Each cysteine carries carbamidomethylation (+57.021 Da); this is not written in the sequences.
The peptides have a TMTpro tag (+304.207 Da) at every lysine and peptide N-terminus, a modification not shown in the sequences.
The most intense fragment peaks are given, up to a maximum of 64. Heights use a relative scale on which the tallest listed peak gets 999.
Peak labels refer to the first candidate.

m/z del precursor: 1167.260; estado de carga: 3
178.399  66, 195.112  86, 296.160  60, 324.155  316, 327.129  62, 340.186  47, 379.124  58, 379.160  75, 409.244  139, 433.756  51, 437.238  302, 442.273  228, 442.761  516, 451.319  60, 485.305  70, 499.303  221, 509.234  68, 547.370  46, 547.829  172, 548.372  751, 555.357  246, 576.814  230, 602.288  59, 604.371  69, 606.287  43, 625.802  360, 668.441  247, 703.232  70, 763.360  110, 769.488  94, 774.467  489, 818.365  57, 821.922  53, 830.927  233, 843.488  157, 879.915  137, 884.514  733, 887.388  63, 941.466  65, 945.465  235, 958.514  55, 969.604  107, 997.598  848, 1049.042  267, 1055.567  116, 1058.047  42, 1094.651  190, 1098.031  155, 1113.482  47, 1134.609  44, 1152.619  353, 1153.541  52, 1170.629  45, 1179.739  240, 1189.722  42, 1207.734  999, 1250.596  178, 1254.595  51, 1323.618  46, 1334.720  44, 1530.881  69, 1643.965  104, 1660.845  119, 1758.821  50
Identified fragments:
451.319  y(1)
548.372  y(2)
774.467  y(4)
941.466  y(5)
1153.541  y(7)
1250.596  y(8)
625.802  y(8)(2+)
442.273  b(1)
555.357  b(2)
668.441  b(3)
769.488  b(4)
884.514  b(5)
442.761  b(5)(2+)
997.598  b(6)
499.303  b(6)(2+)
1094.651  b(7)
547.829  b(7)(2+)
1207.734  b(8)
604.371  b(8)(2+)
1530.881  b(11)
1643.965  b(12)
843.488  y(5)-H3PO4
958.514  y(6)-H3PO4
1055.567  y(7)-H3PO4
1152.619  y(8)-H3PO4
576.814  y(8)-H3PO4(2+)
1758.821  y(14)-H3PO4
879.915  y(14)-H3PO4(2+)
1098.031  y(18)-H3PO4(2+)
433.756  b(5)-H2O(2+)
1189.722  b(8)-H2O
969.604  a(6)
1179.739  a(8)
1134.609  p-H3PO4(3+)
195.112  PP internal
324.155  PPE internal
327.129  PGGD internal
340.186  PEL internal
437.238  LPPE internal
703.232  PPDS[Phospho]PE internal
Peptide candidates:
1. HLLTDLPLPPELPGGDLS[Phospho]PPDS[Phospho]PEPK: 0.99
Calculated mass: 3498.7586 Da; Protein: Cyclin-dependent kinase 12 (CDK12, Q9NYV4); Species: Homo sapiens; Neutral mass: 3498.758 Da; Order not shown by the fragments: P9-E11, P13-S18, P20-D21, P23-E24

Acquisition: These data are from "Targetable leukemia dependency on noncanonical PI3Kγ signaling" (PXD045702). Sample: Homo sapiens. Digest: trypsin. Fragment spectra were generated by HCD and measured on Orbitrap Fusion Lumos.